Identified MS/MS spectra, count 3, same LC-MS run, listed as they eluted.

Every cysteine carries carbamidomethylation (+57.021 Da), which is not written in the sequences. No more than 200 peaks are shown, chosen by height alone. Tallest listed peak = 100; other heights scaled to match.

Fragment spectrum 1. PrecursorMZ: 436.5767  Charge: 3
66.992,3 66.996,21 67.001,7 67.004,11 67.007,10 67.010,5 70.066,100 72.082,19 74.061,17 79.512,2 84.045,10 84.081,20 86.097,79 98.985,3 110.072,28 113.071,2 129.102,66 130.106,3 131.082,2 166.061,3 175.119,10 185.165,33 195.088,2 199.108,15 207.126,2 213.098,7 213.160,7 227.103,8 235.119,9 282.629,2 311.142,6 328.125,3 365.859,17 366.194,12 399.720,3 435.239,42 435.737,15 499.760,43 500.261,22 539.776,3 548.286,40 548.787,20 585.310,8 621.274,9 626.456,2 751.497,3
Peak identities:
| m/z | ion |
|---|---|
| 175.119 | y1 +R |
| 585.310 | y5 |
| 399.720 | y7(2+) +GR |
| 499.760 | y9(2+) +EA |
| 548.286 | y10(2+) +P |
| 365.859 | y10(3+) |
| 213.160 | b2 +LV |
| 539.776 | y10-NH3(2+) |
| 185.165 | a2 |
| 199.108 | int(PE-CO) |
| 227.103 | int(PE) |
| 70.066 | immonium P |
| 72.082 | immonium V |
| 84.045 | immonium E-H2O |
| 86.097 | immonium L/I |
| 366.194 | y10(3+) iso1 |
| 500.261 | y9(2+) iso1 |
| 548.787 | y10(2+) iso1 |
Proposed peptide: LVPEAGRPNAQR
How sure: 90%
Modifications: none
Elemental formula: C55H94N20O17
Explained intensity: 60%

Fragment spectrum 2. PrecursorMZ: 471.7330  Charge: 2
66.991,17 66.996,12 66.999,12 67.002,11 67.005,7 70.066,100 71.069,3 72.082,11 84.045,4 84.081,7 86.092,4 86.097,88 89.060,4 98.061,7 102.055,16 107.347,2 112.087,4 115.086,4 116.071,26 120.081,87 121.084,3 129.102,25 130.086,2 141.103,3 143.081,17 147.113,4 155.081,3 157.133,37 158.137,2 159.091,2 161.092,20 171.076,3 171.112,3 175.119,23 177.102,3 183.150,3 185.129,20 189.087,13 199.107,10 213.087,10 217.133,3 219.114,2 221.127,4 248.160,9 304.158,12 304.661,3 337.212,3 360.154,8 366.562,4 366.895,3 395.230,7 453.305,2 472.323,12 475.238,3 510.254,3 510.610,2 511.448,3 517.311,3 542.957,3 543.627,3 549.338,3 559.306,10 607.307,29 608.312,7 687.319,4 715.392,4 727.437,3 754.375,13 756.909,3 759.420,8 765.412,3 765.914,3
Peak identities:
| m/z | ion |
|---|---|
| 147.113 | y1 +K |
| 248.160 | y2 +T |
| 395.230 | y3 +F |
| 510.254 | y4 +D |
| 607.307 | y5 +P |
| 304.158 | y5(2+) |
| 754.375 | y6 +F |
| 189.087 | b2 +ST |
| 129.102 | y1-H2O |
| 130.086 | y1-NH3 |
| 171.076 | b2-H2O |
| 161.092 | a2 |
| 360.154 | int(FPD) |
| 70.066 | immonium P |
| 84.081 | immonium K-NH3 |
| 120.081 | immonium F |
| 71.069 | immonium P iso1 |
| 121.084 | immonium F iso1 |
| 304.661 | y5(2+) iso1 |
| 608.312 | y5 iso1 |
Proposed peptide: STFPDFTK
How sure: 99%
Modifications: none
Elemental formula: C44H63N9O14
Explained intensity: 44%

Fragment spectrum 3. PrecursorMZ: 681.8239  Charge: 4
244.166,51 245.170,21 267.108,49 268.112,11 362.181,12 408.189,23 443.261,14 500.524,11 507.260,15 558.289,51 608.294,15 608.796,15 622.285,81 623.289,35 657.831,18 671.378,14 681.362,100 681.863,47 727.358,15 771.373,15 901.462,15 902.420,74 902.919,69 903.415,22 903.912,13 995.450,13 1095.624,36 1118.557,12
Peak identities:
| m/z | ion |
|---|---|
| 408.189 | y4 |
| 507.260 | y5 +V |
| 622.285 | y6 +D |
| 608.294 | b11(2+) |
| 657.831 | b12(2+) +V |
| 902.420 | b17(2+) |
| 995.450 | b18(2+) +W |
| 443.261 | y5-CH4SO |
| 558.289 | y6-CH4SO |
| 771.373 | b15-H2O(2+) |
| 608.796 | b11(2+) iso1 |
| 623.289 | y6 iso1 |
| 902.919 | b17(2+) iso1 |
| 903.415 | b17(2+) iso2 |
| 903.912 | b17(2+) iso3 |
Proposed peptide: YDSVHGRFPGVVTSGEDWIDVGM(ox)GK
How sure: 90%
Modifications: oxidation on M23
Elemental formula: C120H178N32O39S
Explained intensity: 54%

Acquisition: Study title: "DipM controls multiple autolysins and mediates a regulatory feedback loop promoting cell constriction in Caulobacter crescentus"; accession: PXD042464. Sampled organism(s): Caulobacter vibrioides. Experimental condition: strain: NA1000 derivative; material: cells; extract: anti-FLAG co-immunoprecipitation after formaldehyde crosslinking. Enzymatic digestion was performed using trypsin. Instrument = Q Exactive Plus; fragmentation = HCD.